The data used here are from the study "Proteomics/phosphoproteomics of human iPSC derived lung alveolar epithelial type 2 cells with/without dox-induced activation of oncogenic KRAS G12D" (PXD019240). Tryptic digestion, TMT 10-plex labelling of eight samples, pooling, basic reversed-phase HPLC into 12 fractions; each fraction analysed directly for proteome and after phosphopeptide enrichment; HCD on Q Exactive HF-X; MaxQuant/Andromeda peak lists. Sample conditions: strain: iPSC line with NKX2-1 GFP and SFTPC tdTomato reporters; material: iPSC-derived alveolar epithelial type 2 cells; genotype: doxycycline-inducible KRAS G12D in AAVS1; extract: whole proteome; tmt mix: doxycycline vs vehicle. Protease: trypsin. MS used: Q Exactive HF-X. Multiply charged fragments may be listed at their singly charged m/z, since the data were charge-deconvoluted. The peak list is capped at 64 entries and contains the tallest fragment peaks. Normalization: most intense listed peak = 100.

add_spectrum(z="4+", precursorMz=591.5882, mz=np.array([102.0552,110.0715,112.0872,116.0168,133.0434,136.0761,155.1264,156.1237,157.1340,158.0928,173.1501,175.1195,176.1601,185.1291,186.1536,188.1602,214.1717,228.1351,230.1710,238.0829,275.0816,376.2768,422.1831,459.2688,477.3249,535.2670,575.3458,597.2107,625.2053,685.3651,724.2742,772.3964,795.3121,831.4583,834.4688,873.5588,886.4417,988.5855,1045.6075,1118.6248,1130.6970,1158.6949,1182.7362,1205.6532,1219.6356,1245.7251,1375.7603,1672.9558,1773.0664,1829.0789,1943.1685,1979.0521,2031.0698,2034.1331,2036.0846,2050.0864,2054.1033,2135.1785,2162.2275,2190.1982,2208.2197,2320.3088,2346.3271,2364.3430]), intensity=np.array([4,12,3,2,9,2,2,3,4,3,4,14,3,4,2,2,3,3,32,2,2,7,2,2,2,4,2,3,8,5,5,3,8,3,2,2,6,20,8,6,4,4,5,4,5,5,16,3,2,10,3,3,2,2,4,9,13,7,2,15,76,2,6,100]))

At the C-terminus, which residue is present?
The residue is arginine (R).

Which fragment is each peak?
y1+ 175.1195 | y3+ 422.1831 | y4+ 535.2670 | y7+ 1118.6248 | y8+ 1205.6532 | y10+ 1375.7603 | b4+ 873.5588 | b5+ 988.5855 | b6+ 1045.6075 | b7+ 1158.6949 | b8+ 1245.7251 | b11+ 1829.0789 | y1-NH3+ 158.0928 | a7+ 1130.6970 | Imm-E 102.0552 | Imm-R-NH3 112.0872 | Imm-C(cam) 133.0434 | cleaved tag 230.1710

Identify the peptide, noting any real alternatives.
(+229.16)-TGK(+229.16)QDGLSPK(+229.16)EISC(+57.02)R
Posterior probability: 99%

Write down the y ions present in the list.
y1, y3, y4, y7, y8 and y10.

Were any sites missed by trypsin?
The count is 2, after K3 and K10.

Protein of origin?
SH3 and PX domain-containing protein 2B (SH3PXD2B, A1X283), residues 713 to 727.

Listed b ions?
b4, b5, b6, b7, b8 and b11.